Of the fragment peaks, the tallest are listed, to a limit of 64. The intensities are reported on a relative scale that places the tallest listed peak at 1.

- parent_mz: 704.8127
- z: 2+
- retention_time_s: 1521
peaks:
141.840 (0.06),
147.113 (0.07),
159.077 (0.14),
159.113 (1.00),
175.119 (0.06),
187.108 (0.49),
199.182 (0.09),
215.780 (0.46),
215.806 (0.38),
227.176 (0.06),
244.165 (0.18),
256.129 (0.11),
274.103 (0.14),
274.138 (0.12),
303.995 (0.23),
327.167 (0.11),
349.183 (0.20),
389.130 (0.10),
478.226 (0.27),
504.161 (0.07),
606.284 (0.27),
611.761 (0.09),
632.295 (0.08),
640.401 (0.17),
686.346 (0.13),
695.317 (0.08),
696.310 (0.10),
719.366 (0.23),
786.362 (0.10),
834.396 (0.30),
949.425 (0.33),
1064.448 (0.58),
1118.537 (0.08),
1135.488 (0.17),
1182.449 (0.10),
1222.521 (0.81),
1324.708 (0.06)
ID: SVSADDDLQESSR - 99%
Theoretical neutral mass: 1407.6114 Da
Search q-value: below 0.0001
Source protein: Negative elongation factor E (NELFE, Q0V898)
Organism: Bos taurus
Neutral mass: 1407.611 Da
Labelled peaks:
- y1, 175.119
- y3, 349.183
- y4, 478.226
- y5, 606.284
- y6, 719.366
- y7, 834.396
- y8, 949.425
- y9, 1064.448
- y10, 1135.488
- y11, 1222.521
- y11(2+), 611.761
- b2, 187.108
- b3, 274.138
- b3-18, 256.129
- b4-18, 327.167
- a2, 159.113
- internal-SA, 159.077
- internal-SAD, 274.103
- internal-SADD, 389.130

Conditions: Material from Bos taurus was analysed. Experimental condition: material: testes parenchyma. Digestion was done with trypsin. Data were collected with HCD fragmentation on Q Exactive.